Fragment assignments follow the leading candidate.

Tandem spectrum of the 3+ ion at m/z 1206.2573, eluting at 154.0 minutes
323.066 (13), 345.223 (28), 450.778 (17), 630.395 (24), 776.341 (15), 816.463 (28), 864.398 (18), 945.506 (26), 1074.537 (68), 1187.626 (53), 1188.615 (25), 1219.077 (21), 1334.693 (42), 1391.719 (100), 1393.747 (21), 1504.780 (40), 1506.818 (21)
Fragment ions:
- 345.223: y3 +LGR
- 630.395: y6 +ATL
- 816.463: y8 +GE
- 945.506: y9 +E
- 1074.537: y10 +E
- 1187.626: y11 +I
- 1334.693: y12 +F
- 1391.719: y13 +G
- 1504.780: y14 +L
- 864.398: b8
- 776.341: b7-NH3
Best match: VSQMFAEATSTLQNFQTEVLGFIEEGEATLLGR - fairly high
Molecular formula: C159H250N40O54S
Calculated monoisotopic mass: 3615.7767 Da
Share of listed intensity explained: 79%
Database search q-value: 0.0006

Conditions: Organism(s): Cricetulus griseus. Digestion of the proteins employed trypsin. The instrument was Orbitrap Eclipse, and the fragmentation method was HCD.